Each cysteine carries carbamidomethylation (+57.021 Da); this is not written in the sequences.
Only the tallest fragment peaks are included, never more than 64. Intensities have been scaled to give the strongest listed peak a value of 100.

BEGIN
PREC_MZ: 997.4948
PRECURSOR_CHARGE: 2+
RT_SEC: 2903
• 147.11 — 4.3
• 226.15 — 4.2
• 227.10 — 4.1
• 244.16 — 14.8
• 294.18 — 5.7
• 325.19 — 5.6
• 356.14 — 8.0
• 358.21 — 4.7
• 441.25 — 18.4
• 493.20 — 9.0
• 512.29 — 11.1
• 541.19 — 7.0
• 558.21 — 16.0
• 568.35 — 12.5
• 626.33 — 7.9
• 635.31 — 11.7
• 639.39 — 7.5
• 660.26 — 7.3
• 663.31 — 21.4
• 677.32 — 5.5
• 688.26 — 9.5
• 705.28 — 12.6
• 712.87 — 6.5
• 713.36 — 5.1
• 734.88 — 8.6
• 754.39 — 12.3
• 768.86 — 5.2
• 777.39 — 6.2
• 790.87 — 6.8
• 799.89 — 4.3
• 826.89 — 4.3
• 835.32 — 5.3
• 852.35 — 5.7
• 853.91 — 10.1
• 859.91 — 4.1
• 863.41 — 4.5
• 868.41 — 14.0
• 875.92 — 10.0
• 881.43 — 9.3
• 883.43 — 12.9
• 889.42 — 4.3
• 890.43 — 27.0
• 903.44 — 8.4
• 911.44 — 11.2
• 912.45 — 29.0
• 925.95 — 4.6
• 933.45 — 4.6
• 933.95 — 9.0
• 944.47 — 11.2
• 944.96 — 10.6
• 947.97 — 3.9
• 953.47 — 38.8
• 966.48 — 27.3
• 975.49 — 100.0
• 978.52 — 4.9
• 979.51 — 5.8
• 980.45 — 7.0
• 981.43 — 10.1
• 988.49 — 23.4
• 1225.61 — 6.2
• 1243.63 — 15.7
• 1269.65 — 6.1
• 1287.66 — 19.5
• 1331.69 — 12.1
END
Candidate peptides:
* VAPEEHPTLLTEAPLNPK with a calcium ion in place of two protons (+37.947 Da); the site is not settled, 90%
Annotated peaks:
ion	m/z
y16(2+)	912.45
prec-H2O(2+)	988.49
b6	663.31
y2	244.16
y5	568.35
y12	1331.69
a6	635.31
b16(2+)	875.92
int. PEEH	493.20
y13(2+)	734.88
y16-H2O(2+)	903.44
int. PEE	356.14
y6	639.39
int. PLN	325.19
y3	358.21
y1	147.11
y2-H2O	226.15
y17(2+)	947.97

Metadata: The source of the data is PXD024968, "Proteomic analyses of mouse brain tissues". The material is from Mus musculus. The protease here was trypsin. Measured on Q Exactive HF (HCD).